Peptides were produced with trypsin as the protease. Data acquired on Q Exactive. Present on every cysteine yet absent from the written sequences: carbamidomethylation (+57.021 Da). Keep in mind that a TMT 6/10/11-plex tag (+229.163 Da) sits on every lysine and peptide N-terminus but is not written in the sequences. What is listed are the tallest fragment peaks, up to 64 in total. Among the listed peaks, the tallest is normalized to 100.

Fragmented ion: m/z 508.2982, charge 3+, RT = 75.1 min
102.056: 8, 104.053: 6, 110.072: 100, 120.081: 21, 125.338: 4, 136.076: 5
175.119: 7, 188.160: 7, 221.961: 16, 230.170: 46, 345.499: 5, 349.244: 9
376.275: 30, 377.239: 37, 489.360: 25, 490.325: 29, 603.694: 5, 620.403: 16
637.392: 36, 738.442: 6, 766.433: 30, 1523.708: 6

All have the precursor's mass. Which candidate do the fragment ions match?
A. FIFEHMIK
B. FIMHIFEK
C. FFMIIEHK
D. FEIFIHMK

Choose A, FIFEHMIK.

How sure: confident, 99%
Interpreted peaks:
- immonium E, 102.056
- immonium M, 104.053
- immonium H, 110.072
- immonium F, 120.081
- cleaved tag, 230.170
- a1, 349.244
- y1, 376.275
- b1, 377.239
- y2, 489.360
- b2, 490.325
- y3, 620.403
- b3, 637.392
- a4, 738.442
- b4, 766.433